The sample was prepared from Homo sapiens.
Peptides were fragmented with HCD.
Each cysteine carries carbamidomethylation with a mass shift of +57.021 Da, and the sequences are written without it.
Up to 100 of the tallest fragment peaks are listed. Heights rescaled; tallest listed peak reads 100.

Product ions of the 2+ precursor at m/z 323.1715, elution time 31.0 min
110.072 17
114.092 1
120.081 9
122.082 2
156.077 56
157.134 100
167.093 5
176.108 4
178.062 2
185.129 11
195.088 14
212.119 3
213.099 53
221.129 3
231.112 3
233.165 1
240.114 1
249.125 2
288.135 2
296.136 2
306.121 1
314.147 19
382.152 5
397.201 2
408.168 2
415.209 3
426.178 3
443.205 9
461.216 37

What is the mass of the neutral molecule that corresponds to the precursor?
Applying (m/z − 1.00728) × 2 yields 644.328 Da.

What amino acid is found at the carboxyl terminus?
H (histidine).

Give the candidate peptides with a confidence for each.
AIFTGH
P(correct): 95%
Close rivals: none close

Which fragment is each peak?
m/z 157.134: a2
m/z 156.077: y1
m/z 213.099: y2
m/z 461.216: y4
m/z 314.147: y3
m/z 110.072: imm H
m/z 195.088: y2-H2O
m/z 185.129: b2
m/z 120.081: imm F
m/z 443.205: y4-H2O
m/z 231.112: y4 2+
m/z 221.129: int FT-CO
m/z 296.136: y3-H2O
m/z 249.125: int FT

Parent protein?
Histone-binding protein RBBP7 (RBBP7, Q16576), residues 220 to 225.